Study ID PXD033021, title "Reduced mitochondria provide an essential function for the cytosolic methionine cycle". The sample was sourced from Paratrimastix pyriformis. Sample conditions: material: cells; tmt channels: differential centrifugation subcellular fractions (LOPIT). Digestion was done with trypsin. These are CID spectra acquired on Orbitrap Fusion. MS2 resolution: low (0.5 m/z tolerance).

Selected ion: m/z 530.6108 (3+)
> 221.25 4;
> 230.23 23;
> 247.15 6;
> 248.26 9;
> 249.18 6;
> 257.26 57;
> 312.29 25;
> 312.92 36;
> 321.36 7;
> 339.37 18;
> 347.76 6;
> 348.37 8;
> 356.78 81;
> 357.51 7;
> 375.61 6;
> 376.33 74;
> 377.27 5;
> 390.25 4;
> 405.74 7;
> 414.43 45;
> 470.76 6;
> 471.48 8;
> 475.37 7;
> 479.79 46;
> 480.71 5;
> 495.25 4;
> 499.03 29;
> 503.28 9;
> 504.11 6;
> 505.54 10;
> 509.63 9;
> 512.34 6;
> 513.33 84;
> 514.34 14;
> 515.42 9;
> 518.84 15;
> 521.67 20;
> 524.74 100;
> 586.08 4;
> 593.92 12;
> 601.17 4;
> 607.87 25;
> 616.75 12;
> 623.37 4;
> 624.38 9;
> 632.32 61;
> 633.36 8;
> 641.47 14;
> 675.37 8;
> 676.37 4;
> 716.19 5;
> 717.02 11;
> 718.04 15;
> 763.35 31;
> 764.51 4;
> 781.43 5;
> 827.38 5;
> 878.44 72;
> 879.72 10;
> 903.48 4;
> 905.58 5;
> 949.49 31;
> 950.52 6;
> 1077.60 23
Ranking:
1) (tmt)-C(cam)LEMN(deam)AQHK(tmt), 0.99
Theoretical neutral mass: 1588.8107 Da
Precursor error: -0.1 ppm
Intensity explained: 68%
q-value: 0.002
Source protein: ornithine carbamoyltransferase (PAPYR_676, M4QW99)
Location: 314-322
Protein's organism: Paratrimastix pyriformis
Measured neutral mass: 1588.811 Da
Order taken from the database: none
Ion assignments: 257.26 -> y2^2, 321.36 -> y3^2, 356.78 -> y4^2, 376.33 -> y1, 377.27 -> y1 M+1, 390.25 -> b1, 414.43 -> y5^2, 479.79 -> y6^2, 503.28 -> b2, 513.33 -> y2, 514.34 -> y2 M+1, 524.74 -> prec-H2O^3, 607.87 -> b8^2, 623.37 -> y3-H2O, 624.38 -> y3-NH3, 632.32 -> b3, 633.36 -> b3 M+1, 641.47 -> y3, 763.35 -> b4, 764.51 -> b4 M+1, 827.38 -> y5, 878.44 -> b5, 949.49 -> b6, 950.52 -> b6 M+1, 1077.60 -> b7